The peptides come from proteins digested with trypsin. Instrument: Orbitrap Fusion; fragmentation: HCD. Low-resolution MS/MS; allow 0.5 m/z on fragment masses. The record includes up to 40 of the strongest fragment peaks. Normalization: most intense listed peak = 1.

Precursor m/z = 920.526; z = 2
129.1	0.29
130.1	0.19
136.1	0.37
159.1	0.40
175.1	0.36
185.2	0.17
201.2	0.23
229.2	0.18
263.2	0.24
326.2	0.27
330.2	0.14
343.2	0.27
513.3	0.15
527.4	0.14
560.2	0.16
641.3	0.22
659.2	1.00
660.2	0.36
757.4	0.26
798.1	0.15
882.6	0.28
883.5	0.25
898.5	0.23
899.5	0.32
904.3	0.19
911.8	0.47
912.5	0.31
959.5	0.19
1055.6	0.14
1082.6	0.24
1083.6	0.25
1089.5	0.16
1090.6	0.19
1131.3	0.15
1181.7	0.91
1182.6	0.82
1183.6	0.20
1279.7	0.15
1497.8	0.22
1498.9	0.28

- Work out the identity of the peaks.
  175.1	y1+ +R
882.6	y8+
1082.6	y10+ +SL
1181.7	y11+ +V
1497.8	y14+ +SND
343.2	b2+ +WR
659.2	b5+ +SND
1055.6	b9+
798.1	b14++
330.2	y3-NH3+
1279.7	y12-NH3+
326.2	b2-NH3+
641.3	b5-H2O+ or b11++
911.8	p-H2O++
660.2	b5+ iso1
1182.6	y11+ iso1

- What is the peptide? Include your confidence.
  WRSNDVSLPILVLTAR [very strong, 99%]

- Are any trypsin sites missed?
  1 found, after R2.

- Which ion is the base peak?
  At m/z 659.2: b5+, corresponding to the first 5 residues (WRSND), charge 1+.

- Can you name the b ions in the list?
  b2, b5, b9 and b14.

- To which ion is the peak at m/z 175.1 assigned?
  At m/z 175.1: y1+, corresponding to the last residue (R), charge 1+.